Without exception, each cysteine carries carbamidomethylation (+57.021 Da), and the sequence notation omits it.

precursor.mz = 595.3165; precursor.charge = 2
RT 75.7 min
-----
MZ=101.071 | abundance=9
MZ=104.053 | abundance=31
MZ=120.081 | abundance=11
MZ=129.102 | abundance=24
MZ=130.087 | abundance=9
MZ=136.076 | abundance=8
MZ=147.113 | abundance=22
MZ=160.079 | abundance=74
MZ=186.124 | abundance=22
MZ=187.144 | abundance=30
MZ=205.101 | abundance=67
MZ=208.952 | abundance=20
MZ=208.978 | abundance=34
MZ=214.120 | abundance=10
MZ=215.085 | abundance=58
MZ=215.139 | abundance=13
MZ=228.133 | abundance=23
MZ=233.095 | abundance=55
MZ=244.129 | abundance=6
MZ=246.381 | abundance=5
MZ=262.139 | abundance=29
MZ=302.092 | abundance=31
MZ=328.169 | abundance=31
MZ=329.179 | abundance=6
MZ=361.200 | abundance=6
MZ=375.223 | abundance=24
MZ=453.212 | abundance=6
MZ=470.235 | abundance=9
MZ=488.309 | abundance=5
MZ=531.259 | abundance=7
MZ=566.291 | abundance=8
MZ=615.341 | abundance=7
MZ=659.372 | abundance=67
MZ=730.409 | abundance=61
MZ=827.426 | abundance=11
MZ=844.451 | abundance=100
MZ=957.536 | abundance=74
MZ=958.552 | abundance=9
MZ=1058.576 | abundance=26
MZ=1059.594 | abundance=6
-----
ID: MTLNAGNILDK
Match probability: 0.99
Modifications: none; Molecular formula: C50H88N14O17S; Precursor mass error: +1.0 ppm; Backbone bonds with an ion: 9 of 10; From protein: Serine--tRNA ligase (serS, A0A3Q8CB08); Location: 301-311; Organism: Liquorilactobacillus hordei; Neutral mass: 1188.618 Da; Residues whose order the peaks leave open: G6-N7
What each peak is:
- 844.451: y8+
- 957.536: y9+
- 205.101: a2+
- 659.372: y6+
- 730.409: y7+
- 215.085: b2-H2O+
- 233.095: b2+
- 328.169: b3-H2O+
- 104.053: imm(M)
- 187.144: TL-CO internal
- 262.139: y2+
- 1058.576: y10+
- 375.223: y3+
- 129.102: y1-H2O+
- 228.133: LN internal
- 147.113: y1+
- 215.139: TL internal
- 827.426: y8-NH3+
- 130.087: y1-NH3+
- 531.259: b5+
- 244.129: y2-H2O+
- 329.179: TLN internal
- 488.309: y4+

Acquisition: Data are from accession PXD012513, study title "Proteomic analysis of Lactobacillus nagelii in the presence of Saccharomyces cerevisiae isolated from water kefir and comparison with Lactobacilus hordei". The peptides result from digestion with trypsin. Precursors were fragmented using HCD; instrument: Q Exactive HF.